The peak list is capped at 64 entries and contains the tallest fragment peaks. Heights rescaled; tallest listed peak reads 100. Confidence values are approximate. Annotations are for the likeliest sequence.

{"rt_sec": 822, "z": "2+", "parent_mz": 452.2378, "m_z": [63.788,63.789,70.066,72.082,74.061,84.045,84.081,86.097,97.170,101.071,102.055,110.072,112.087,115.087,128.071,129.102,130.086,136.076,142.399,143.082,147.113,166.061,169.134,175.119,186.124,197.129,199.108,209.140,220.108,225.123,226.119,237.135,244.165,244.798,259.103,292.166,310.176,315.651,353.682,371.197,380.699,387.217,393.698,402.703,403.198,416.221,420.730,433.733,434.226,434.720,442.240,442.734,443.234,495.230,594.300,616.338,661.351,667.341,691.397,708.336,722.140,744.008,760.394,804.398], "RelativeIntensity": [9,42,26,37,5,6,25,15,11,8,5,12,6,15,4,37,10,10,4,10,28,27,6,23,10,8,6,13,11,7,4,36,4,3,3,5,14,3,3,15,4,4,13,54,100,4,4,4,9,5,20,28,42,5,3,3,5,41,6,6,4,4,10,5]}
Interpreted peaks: 72.082 (Imm-V), 84.081 (Imm-K-NH3), 110.072 (Imm-H), 129.102 (y1-H2O), 130.086 (y1-NH3), 136.076 (Imm-Y), 147.113 (y1), 209.140 (a2), 225.123 (y4-NH3^2), 237.135 (b2), 259.103 (int SNG), 292.166 (y2-H2O), 310.176 (y2), 393.698 (y7-H2O^2), 402.703 (y7^2), 443.234 (parent-H2O^2), 495.230 (b5), 594.300 (b6), 667.341 (y6), 804.398 (y7)
Best hit: VHSNGVYK
ID confidence: secure, 98%
Not ruled out: none in contention
Molecular formula: C40H62N12O12
Matched intensity: 44%
Backbone bonds with an ion: 5 of 7
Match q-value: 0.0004
From protein: E3 ubiquitin-protein ligase listerin (Ltn1, Q9VW09)
Position in protein: 1522-1529
Species: Drosophila melanogaster
Order taken from the database: S3-G5

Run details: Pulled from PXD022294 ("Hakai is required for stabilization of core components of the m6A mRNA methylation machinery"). The sample was taken from Drosophila melanogaster. Experimental condition: strain: S2R+; material: cells; genotype: control knockdown (lacZ dsRNA). The digest was prepared with trypsin. Precursors were fragmented using HCD; instrument: Q Exactive Plus.